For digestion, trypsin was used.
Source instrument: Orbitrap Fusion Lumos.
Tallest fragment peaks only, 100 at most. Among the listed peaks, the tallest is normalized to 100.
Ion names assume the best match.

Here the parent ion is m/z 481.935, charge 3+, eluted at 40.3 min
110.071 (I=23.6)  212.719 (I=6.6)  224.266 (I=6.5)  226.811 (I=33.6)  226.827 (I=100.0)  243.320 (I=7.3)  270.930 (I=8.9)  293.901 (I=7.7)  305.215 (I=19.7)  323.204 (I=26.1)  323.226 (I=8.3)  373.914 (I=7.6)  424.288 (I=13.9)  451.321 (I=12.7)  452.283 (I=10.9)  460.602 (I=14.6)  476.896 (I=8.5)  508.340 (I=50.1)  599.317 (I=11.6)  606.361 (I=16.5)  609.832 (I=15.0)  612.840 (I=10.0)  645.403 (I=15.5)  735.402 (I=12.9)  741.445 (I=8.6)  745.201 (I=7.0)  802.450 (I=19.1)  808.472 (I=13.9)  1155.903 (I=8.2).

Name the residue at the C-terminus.
Lysine, K.

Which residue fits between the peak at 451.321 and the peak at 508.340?
Subtraction gives 57.019, which matches the residue mass of glycine (G) (57.021).

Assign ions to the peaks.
{"y2": 508.340, "y3++": 323.204, "Imm-H": 110.071, "intact tag": 305.215, "b3-CH4SO": 606.361, "y3": 645.403, "precursor-CH4SO+++": 460.602, "a1": 424.288, "b4-CH4SO": 735.402, "y1": 451.321, "b2": 599.317, "b1": 452.283}

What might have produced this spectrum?
(+304.21)-FM(+15.99)AEHGK(+304.21)
Confidence: secure

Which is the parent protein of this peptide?
Putative sun protein (sun, Q6MNX6), residues 361 to 367.

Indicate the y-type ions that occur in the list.
y1, y2 and y3.

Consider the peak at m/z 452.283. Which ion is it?
Ion: b1. m/z: 452.283. Corresponds to the first residue (F), charge 1+.